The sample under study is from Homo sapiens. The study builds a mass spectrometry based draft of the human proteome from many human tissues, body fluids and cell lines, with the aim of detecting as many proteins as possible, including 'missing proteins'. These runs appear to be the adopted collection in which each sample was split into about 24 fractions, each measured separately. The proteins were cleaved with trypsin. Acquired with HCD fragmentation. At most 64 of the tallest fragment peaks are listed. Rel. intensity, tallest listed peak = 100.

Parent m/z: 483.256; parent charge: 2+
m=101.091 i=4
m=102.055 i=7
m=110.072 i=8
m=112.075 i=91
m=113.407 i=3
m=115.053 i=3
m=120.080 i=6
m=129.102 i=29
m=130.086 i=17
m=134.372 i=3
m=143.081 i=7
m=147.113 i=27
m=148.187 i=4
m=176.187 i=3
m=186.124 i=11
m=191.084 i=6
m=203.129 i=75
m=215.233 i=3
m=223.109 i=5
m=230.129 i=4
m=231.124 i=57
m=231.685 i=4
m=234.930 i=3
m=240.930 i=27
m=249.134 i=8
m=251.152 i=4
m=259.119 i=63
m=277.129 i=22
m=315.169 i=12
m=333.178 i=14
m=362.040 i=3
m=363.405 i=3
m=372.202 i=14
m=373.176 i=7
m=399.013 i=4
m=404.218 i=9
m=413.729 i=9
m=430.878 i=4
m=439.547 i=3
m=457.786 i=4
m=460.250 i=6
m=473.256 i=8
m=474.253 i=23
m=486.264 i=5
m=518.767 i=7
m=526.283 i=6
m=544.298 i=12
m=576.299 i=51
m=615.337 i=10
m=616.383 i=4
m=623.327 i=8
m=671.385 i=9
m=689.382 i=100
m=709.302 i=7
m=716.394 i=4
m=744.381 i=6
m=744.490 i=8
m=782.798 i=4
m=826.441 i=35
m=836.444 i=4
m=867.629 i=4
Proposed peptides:
1. [Acetyl]-PHITAAEGK [secure, 99%]
Monoisotopic mass: 964.4978 Da
Share of listed intensity explained: 63%
Cleavages seen: 6 of 8
Protein match: MICOS complex subunit MIC60 (IMMT, Q16891)
Residues: 322-330
Protein's organism: Homo sapiens
Precursor neutral mass: 964.497 Da
Fragment matches:
m=101.091 i=4 n/a
m=102.055 i=7 imm(E)
m=110.072 i=8 imm(H)
m=112.075 i=91 a1
m=113.407 i=3 n/a
m=115.053 i=3 n/a
m=120.080 i=6 n/a
m=129.102 i=29 y1-H2O
m=130.086 i=17 y1-NH3
m=134.372 i=3 n/a
m=143.081 i=7 int AA
m=147.113 i=27 y1
m=148.187 i=4 n/a
m=176.187 i=3 n/a
m=186.124 i=11 y2-H2O
m=191.084 i=6 n/a
m=203.129 i=75 n/a
m=215.233 i=3 n/a
m=223.109 i=5 n/a
m=230.129 i=4 n/a
m=231.124 i=57 n/a
m=231.685 i=4 n/a
m=234.930 i=3 n/a
m=240.930 i=27 n/a
m=249.134 i=8 a2
m=251.152 i=4 int HI
m=259.119 i=63 b2-H2O
m=277.129 i=22 b2
m=315.169 i=12 y3-H2O
m=333.178 i=14 y3
m=362.040 i=3 n/a
m=363.405 i=3 n/a
m=372.202 i=14 b3-H2O
m=373.176 i=7 n/a
m=399.013 i=4 n/a
m=404.218 i=9 y4
m=413.729 i=9 y8²⁺
m=430.878 i=4 n/a
m=439.547 i=3 n/a
m=457.786 i=4 n/a
m=460.250 i=6 n/a
m=473.256 i=8 b4-H2O
m=474.253 i=23 precursor-H2O²⁺
m=486.264 i=5 n/a
m=518.767 i=7 n/a
m=526.283 i=6 n/a
m=544.298 i=12 n/a
m=576.299 i=51 y6
m=615.337 i=10 n/a
m=616.383 i=4 n/a
m=623.327 i=8 n/a
m=671.385 i=9 n/a
m=689.382 i=100 y7
m=709.302 i=7 n/a
m=716.394 i=4 n/a
m=744.381 i=6 n/a
m=744.490 i=8 n/a
m=782.798 i=4 n/a
m=826.441 i=35 y8
m=836.444 i=4 n/a
m=867.629 i=4 n/a